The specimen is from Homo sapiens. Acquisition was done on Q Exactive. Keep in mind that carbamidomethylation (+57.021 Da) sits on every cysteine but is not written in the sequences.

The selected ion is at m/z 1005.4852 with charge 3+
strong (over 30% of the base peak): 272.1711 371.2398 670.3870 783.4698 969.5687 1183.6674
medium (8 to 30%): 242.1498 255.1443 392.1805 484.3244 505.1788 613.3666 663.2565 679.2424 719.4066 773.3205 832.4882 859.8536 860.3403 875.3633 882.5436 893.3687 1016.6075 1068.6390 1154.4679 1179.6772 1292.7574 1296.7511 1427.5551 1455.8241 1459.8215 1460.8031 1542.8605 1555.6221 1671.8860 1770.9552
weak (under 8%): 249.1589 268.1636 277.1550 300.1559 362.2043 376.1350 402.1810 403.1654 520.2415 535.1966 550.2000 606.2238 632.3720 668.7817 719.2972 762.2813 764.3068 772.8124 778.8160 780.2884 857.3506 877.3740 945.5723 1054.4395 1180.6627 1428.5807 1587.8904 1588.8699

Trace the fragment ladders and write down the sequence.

Converting the precursor at m/z 1005.4852 (3+) to neutral mass gives 3013.434 Da.

y series, read from the C-terminus, beginning at water plus a proton (19.018):
y2 272.1711: +253.1533 = a gap that fits P + R (order open)
y3 371.2398: +99.0687 = V
y4 484.3244: +113.0846 = L/I
y5 613.3666: +129.0422 = E
y6 670.3870: +57.0204 = G
y7 783.4698: +113.0828 = L/I
y8 882.5436: +99.0738 = V
y9 969.5687: +87.0251 = S
y10 1068.6390: +99.0703 = V
y11 1183.6674: +115.0284 = D
y12 1296.7511: +113.0837 = L/I
y13 1459.8215: +163.0704 = Y
MH+ - last y ion: 1554.62 = a stretch of undetermined residues

We read the b series from the N-terminus, starting from a proton (1.007):
b ion 403.1654: +402.1581 = a stretch of undetermined residues
b ion 550.2000: +147.0346 = M(+15.99)
b ion 679.2424: +129.0424 = E
b ion 780.2884: +101.0460 = T
b ion 893.3687: +113.0803 = L/I
b ion 1427.5551: +534.1864 = a stretch of undetermined residues
b ion 1555.6221: +128.0670 = Q

So far the sequence reads {402.1581}M[Oxidation]ETL{534.1864}QYLDVSVLGELV{253.1533}, with masses in place of the unread parts. I and L are not distinguished.

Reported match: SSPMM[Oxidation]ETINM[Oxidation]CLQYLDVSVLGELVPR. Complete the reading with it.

The gap of 402.1581 is SSPM, calculated 402.157.
The gap of 534.1864 is NM[Oxidation]C[Carbamidomethyl]L, calculated 534.193.
The gap of 253.1533 is PR, calculated 253.154.
Calculated mass 3013.427 Da; observed 3013.434 Da.

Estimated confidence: fairly high, 85%
Also possible: SSPM[Oxidation]METINM[Oxidation]CLQYLDVSVLGELVPR (very low, 15%)
Explained peaks (best match): {"670.3870": "y6+", "272.1711": "y2+", "783.4698": "y7+", "969.5687": "y9+", "1183.6674": "y11+", "371.2398": "y3+", "484.3244": "y4+", "1296.7511": "y12+", "882.5436": "y8+", "242.1498": "int. LQ", "613.3666": "y5+", "893.3687": "b8+", "1459.8215": "y13+", "392.1805": "int. YLD", "875.3633": "b8-H2O+", "1068.6390": "y10+", "679.2424": "b6+", "1555.6221": "b13+", "1460.8031": "y13+ isotope", "505.1788": "int. PMM[Oxidation]E", "255.1443": "y2-NH3+", "1427.5551": "b12+", "780.2884": "b7+", "550.2000": "b5+", "520.2415": "int. QYLD", "376.1350": "int. PMM[Oxidation]", "300.1559": "int. LGE", "403.1654": "b4+", "1428.5807": "b12+ isotope", "249.1589": "int. YL-CO", "402.1810": "int. CLQ", "606.2238": "int. PMM[Oxidation]ET", "762.2813": "b7-H2O+", "535.1966": "int. INM[Oxidation]C", "277.1550": "int. YL"}